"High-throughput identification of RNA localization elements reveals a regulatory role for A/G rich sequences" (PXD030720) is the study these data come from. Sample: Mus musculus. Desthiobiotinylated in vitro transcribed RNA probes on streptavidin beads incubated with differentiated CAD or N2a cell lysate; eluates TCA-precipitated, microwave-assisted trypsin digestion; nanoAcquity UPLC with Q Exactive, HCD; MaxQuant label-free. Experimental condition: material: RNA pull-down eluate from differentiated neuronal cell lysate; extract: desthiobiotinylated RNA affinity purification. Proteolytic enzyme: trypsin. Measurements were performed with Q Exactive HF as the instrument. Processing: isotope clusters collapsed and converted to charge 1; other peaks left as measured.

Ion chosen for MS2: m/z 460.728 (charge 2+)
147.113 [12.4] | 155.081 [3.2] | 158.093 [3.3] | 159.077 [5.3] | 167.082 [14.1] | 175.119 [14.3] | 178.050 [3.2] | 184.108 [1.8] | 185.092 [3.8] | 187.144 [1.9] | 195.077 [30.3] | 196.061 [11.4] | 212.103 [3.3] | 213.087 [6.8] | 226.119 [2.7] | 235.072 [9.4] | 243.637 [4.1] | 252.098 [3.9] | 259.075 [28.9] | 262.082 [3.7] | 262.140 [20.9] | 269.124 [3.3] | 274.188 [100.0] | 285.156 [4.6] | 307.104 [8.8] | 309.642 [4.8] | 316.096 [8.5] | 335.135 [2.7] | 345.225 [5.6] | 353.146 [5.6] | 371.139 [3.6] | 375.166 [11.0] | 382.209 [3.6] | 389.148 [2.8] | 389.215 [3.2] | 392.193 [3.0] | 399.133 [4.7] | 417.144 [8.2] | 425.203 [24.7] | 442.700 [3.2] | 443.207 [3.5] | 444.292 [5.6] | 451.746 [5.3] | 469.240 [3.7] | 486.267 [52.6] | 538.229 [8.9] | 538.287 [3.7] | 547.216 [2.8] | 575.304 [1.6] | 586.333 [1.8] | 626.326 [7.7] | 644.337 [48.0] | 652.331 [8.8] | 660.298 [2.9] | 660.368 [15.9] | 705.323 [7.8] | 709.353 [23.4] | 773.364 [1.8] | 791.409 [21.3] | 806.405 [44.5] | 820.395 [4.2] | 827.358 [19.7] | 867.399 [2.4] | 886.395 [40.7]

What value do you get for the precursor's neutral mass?
(m/z − 1.00728) × 2 = 919.441 Da.

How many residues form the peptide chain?
It has 8 residues.

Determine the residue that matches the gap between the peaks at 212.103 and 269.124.
The observed gap, 57.021, agrees with the residue mass of glycine (G), 57.021.

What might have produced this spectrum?
1. NPGNLYDK (prob. 0.99)

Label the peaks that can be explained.
ion	m/z
y1	147.113
a2	184.108
b2-NH3	195.077
b2	212.103
b3-NH3	252.098
y2	262.140
b3	269.124
GNL internal	285.156
PGNL internal	382.209
y3	425.203
y4	538.287
y5	652.331
PGNLYD internal	660.298
y6	709.353
y7	806.405

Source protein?
Dolichyl-diphosphooligosaccharide--protein glycosyltransferase subunit STT3B (Stt3b, Q3TDQ1), residues 503 to 510.

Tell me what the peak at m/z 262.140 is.
At m/z 262.140 the ion is y2, which denotes the last 2 residues (DK), charge 1+.